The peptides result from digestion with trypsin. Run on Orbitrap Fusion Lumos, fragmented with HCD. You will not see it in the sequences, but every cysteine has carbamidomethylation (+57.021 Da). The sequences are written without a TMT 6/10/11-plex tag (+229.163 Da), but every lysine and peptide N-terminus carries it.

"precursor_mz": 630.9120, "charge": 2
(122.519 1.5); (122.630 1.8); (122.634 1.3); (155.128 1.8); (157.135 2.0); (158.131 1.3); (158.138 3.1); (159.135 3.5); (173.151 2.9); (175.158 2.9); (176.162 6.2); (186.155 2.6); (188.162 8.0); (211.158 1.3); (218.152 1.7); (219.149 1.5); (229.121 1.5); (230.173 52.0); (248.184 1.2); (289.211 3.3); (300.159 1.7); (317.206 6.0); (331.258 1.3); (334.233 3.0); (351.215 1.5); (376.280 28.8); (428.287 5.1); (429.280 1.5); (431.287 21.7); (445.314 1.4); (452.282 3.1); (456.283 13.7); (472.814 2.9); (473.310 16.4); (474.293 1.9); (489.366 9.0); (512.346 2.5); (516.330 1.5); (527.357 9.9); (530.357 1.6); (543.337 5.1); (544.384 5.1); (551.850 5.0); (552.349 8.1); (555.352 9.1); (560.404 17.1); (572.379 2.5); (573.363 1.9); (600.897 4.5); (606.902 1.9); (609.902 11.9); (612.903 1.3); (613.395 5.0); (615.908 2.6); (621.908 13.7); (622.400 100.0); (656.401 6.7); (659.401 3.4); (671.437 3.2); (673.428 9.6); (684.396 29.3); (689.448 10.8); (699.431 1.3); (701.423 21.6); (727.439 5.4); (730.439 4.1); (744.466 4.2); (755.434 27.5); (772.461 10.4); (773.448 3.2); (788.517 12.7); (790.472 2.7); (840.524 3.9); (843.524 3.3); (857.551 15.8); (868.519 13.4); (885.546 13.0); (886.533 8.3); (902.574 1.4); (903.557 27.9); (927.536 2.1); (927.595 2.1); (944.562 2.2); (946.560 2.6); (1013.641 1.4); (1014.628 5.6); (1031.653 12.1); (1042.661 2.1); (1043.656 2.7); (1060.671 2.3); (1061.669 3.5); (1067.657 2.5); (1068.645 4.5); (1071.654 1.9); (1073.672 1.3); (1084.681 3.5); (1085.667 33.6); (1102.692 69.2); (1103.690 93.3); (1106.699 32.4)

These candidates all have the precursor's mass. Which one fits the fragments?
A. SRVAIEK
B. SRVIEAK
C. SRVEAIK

SRVEAIK, choice C. The matched b and y ions number 8 for A, 8 for B and 13 for C.

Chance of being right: 0.99
Identified fragments: 230.173 intact tag, 289.211 a1, 300.159 int. VEA, 317.206 b1, 351.215 b4++, 376.280 y1, 445.314 a2, 456.283 b2-NH3, 472.814 y6++, 473.310 b2, 489.366 y2, 544.384 a3, 555.352 b3-NH3, 560.404 y3, 572.379 b3, 621.908 prec-H2O++, 622.400 prec-NH3++, 671.437 y4-H2O, 673.428 a4, 684.396 b4-NH3, 689.448 y4, 701.423 b4, 744.466 a5, 755.434 b5-NH3, 772.461 b5, 788.517 y5, 857.551 a6, 868.519 b6-NH3, 885.546 b6, 927.595 y6-NH3